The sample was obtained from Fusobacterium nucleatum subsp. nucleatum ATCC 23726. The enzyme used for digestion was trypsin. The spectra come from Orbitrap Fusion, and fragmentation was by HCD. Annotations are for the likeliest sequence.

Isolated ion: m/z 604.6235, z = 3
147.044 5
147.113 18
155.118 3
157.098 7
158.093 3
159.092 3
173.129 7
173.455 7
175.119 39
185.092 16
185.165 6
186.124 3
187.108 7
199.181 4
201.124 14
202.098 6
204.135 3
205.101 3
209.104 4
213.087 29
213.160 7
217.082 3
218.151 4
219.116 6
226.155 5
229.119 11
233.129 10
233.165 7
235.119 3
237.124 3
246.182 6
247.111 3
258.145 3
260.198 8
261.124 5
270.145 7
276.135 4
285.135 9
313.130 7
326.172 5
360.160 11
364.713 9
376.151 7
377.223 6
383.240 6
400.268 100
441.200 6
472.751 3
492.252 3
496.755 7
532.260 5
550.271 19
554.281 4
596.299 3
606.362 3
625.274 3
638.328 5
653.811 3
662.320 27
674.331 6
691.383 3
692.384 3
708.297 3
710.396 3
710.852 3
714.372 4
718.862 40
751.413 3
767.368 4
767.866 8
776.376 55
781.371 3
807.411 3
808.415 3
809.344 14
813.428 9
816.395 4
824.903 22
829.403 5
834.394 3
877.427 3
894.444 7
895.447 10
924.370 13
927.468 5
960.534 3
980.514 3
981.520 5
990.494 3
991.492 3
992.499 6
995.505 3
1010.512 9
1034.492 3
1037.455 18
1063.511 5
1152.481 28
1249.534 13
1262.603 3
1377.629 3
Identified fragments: [(175.119, "y1+"), (400.268, "y3+"), (364.713, "y6++"), (472.751, "y8++"), (554.281, "y9++"), (662.320, "y11++"), (718.862, "y12++"), (776.376, "y13++"), (824.903, "y14++"), (550.271, "y14+++"), (261.124, "b2+"), (376.151, "b3+"), (158.093, "y1-NH3+"), (383.240, "y3-NH3+"), (927.468, "y8-NH3+"), (596.299, "y10-NH3++"), (653.811, "y11-NH3++"), (767.368, "y13-H2O++"), (767.866, "y13-NH3++"), (816.395, "y14-NH3++"), (233.129, "a2+"), (185.092, "int(PD-CO)"), (201.124, "int(DL-CO)"), (213.087, "int(PD)"), (217.082, "int(DT)"), (226.155, "int(PK)"), (229.119, "int(DL)"), (326.172, "int(PDL)"), (441.200, "int(PDLD)")]
Putative peptide: YPDLDTYSEGRDPKR (prob. 99%)
PTMs: none
Monoisotopic mass: 1810.8486 Da
Mass error: +0.0 ppm
Share of listed intensity explained: 53%
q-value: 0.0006
Protein match: R3H domain protein (HMPREF0397_1504, D5RE69)
Species: Fusobacterium nucleatum
Precursor neutral mass: 1810.849 Da